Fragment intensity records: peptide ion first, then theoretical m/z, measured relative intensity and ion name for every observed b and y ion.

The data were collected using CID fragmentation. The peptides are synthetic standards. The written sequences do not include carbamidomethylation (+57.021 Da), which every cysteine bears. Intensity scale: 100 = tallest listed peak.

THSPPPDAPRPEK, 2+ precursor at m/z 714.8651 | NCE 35
239.11	21	b2
309.16	2	b6++
326.15	34	b3
373.21	2	y3
503.77	4	y9++
529.31	2	y4
552.30	50	y10++
595.81	27	y11++
626.36	6	y5
641.81	11	b12++
664.34	4	y12++
697.40	57	y6
732.33	17	b7
803.37	3	b8
909.48	6	y8
1006.53	8	y9
1056.52	4	b10
1103.58	100	y10
1190.62	28	y11

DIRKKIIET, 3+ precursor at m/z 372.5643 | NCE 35
120.07	11	y1
321.21	1	b5++
366.24	81	y6++
385.22	1	b3
434.29	7	b7++
498.81	100	b8++

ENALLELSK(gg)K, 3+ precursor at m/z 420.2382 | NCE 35
147.11	2	y1
195.13	3	y2++
238.65	7	y3++
244.09	9	b2
295.19	21	y4++
315.13	2	b3
359.71	90	y5++
389.25	6	y2
428.21	2	b4
472.79	42	y7++
476.28	24	y3
508.31	26	y8++
541.30	3	b5
565.33	4	y9++
589.37	100	y4
670.34	4	b6
718.41	8	y5

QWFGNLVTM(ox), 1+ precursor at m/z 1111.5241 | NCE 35
479.25	14	y4
633.28	14	b5
650.32	29	y6
746.36	36	b6
797.39	93	y7
845.43	100	b7
946.48	50	b8
983.47	7	y8

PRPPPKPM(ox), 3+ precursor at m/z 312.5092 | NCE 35
127.58	3	b2++
166.05	3	y1
176.11	4	b3++
224.64	21	b4++
244.63	3	y4++
254.16	67	b2
263.11	16	y2
273.16	16	b5++
293.16	15	y5++
337.21	3	b6++
341.68	100	y6++
351.21	43	b3
385.74	4	b7++
391.20	16	y3
419.73	27	y7++
488.25	94	y4
585.31	3	y5

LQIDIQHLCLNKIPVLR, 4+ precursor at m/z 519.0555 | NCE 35
242.15	26	b2
299.21	4	y5++
355.23	2	b3
387.27	1	y3
470.26	1	b4
481.28	1	b8++
484.32	48	y4
492.94	2	b12+++
530.63	20	b13+++
535.32	12	y13+++
556.83	2	y9++
573.66	37	y14+++
597.41	2	y5
611.36	100	y15+++
654.04	15	y16+++
674.86	9	b11++
681.91	4	y11++
738.90	14	b12++
795.45	6	b13++

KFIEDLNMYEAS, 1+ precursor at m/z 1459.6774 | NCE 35
518.30	13	b4
633.32	53	b5
746.41	47	b6
827.36	7	y7
860.45	53	b7
991.49	100	b8
1154.56	93	b9
1283.60	73	b10
1354.63	60	b11

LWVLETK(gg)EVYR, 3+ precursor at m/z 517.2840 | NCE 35
175.12	1	y1
300.17	22	b2
338.18	5	y2
399.24	5	b3
404.72	4	y5++
437.25	4	y3
455.24	9	y6++
492.78	2	b7++
557.30	1	b8++
566.29	9	y4
576.31	13	y8++
625.84	100	y9++
641.37	2	b5
718.88	8	y10++
909.48	2	y6
1038.52	1	y7

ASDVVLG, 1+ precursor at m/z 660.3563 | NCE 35
274.10	2	b3
373.17	9	b4
472.24	47	b5
585.32	100	b6

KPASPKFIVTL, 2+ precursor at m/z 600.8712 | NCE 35
226.15	9	b2
233.15	43	y2
297.19	5	b3
332.22	7	y3
360.74	2	y6++
378.72	1	b7++
384.22	35	b4
435.27	8	b8++
445.30	3	y4
452.78	3	y8++
481.28	3	b5
484.80	57	b9++
488.30	5	y9++
535.32	100	b10++
536.82	29	y10++
592.37	79	y5
609.37	7	b6
720.47	8	y6
756.44	11	b7
817.52	14	y7
869.52	33	b8
904.55	13	y8
968.59	63	b9
975.59	13	y9
1069.64	5	b10
1072.64	32	y10

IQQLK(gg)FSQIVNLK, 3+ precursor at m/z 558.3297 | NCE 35
242.15	30	b2
260.20	6	y2
293.70	1	y5++
357.73	9	y6++
363.22	9	b5++
370.21	23	b3
374.24	17	y3
401.25	12	y7++
436.75	7	b6++
473.31	62	y4
474.78	35	y8++
480.27	17	b7++
483.29	39	b4
544.30	24	b8++
586.39	61	y5
595.85	25	y9++
600.84	13	b9++
650.37	13	b10++
652.39	36	y10++
707.40	100	b11++
714.45	35	y6
716.42	61	y11++
725.43	22	b5
763.94	10	b12++
780.45	24	y12++
801.48	25	y7
872.50	12	b6
948.55	13	y8
959.53	5	b7
1087.59	2	b8

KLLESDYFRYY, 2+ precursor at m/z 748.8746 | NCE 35
242.19	4	b2
345.14	4	y2
355.27	7	b3
484.31	11	b4
501.25	16	y3
571.34	5	b5
576.81	38	b9++
648.31	22	y4
658.34	41	b10++
684.83	2	y10++
686.37	43	b6
811.38	83	y5
849.44	9	b7
926.40	29	y6
996.50	9	b8
1013.44	92	y7
1142.48	66	y8
1152.60	6	b9
1255.56	100	y9
1368.65	54	y10

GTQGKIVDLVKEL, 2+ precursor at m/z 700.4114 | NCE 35
261.14	3	y2
287.14	1	b3
342.71	2	b7++
344.16	4	b4
358.71	2	y6++
389.24	29	y3
400.22	2	b8++
408.25	1	y7++
456.76	3	b9++
472.25	8	b5
488.31	11	y4
506.30	4	b10++
528.84	3	y9++
557.35	7	y10++
570.34	10	b11++
585.34	26	b6
601.39	33	y5
621.38	16	y11++
634.86	73	b12++
671.90	20	y12++
684.40	25	b7
716.42	19	y6
799.43	34	b8
815.49	19	y7
912.51	28	b9
928.57	17	y8
1011.58	100	b10
1056.67	4	y9
1113.69	9	y10
1139.68	17	b11